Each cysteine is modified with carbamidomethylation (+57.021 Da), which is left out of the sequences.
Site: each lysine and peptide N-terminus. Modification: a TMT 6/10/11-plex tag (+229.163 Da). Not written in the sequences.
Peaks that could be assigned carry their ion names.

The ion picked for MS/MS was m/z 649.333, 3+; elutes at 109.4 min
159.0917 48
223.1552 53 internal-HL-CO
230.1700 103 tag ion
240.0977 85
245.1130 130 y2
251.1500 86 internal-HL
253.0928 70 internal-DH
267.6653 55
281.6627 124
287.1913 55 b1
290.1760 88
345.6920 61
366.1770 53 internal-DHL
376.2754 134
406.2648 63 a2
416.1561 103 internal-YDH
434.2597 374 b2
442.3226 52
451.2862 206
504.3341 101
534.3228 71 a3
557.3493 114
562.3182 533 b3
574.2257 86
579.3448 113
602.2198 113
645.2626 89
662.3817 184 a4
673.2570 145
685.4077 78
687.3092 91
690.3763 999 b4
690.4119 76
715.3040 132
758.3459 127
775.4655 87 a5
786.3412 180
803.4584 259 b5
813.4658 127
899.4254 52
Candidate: GFQQILAGEYDHLPE, 85%; else something else, 15%
Modifications: only the fixed ones | Chemical formula: C86[13C]4H133N20[15N]O27 | Intensity explained: 57% | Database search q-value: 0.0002 | Observed mass: 1944.977 Da

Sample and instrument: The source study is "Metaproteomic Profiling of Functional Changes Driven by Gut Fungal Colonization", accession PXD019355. Sample origin: Mus musculus. Conditions of this sample: material: jejunal tissue. Digest: trypsin. Note that the data were acquired on Orbitrap Fusion Lumos with HCD fragmentation.